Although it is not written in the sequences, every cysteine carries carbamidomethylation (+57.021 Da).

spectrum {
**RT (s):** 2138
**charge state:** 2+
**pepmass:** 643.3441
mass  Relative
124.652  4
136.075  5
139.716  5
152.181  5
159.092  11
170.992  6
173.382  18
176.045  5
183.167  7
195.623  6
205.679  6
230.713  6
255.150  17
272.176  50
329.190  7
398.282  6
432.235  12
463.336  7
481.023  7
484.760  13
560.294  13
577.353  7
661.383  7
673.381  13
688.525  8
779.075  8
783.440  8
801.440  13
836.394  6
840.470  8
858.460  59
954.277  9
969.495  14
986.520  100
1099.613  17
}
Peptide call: WIQGQLQAWR (near certain, 99%)
PTMs: none
Calculated monoisotopic mass: 1284.6727 Da
Error: +0.7 ppm
Matched intensity: 61%
Cleavages seen: 7 of 9
Source protein: L-glutamate gamma-semialdehyde dehydrogenase (rocA1, A0A0D8FXG3)
Residues: 492-501
Precursor neutral mass: 1284.674 Da
Residues whose order the peaks leave open: A8-R10
Marked peaks: 986.520: y8+ | 858.460: y7+ | 272.176: a2+ | 1099.613: y9+ | 969.495: y8-NH3+ | 673.381: y5+ | 560.294: y4+ | 801.440: y6+ | 432.235: y3+ | 159.092: imm. W

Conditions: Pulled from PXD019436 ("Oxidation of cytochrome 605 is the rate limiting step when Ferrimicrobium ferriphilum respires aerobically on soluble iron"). This one is from Ferrimicrobium acidiphilum DSM 19497. The sample: strain: DSM 19497; material: cells. Cleavage enzyme: trypsin. Spectra from Orbitrap Fusion, fragmentation method HCD.